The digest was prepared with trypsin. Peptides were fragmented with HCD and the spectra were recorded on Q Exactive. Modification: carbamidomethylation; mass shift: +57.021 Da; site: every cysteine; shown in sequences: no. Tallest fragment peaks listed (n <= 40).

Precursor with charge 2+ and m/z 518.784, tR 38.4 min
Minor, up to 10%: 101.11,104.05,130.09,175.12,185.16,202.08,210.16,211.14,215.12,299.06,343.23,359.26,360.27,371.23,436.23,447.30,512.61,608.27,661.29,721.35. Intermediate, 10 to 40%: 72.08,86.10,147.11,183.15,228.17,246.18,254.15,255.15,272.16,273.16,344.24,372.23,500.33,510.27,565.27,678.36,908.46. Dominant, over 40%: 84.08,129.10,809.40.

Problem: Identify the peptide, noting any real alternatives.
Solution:
1) KVMLENFR: 99%

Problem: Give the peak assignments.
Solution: 72.08 [immonium V], 84.08 [immonium K-17], 86.10 [immonium L/I], 101.11 [a1], 104.05 [immonium M], 175.12 [y1], 210.16 [b2-18], 211.14 [b2-17], 228.17 [b2], 436.23 [y3], 510.27 [precursor-17^2], 565.27 [y4], 678.36 [y5], 809.40 [y6], 908.46 [y7]

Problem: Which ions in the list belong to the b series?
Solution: b2.

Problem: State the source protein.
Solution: Zinc finger protein 738 (ZNF738, Q8NE65), residues 62 to 69.

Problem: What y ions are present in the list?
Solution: y1, y3, y4, y5, y6 and y7.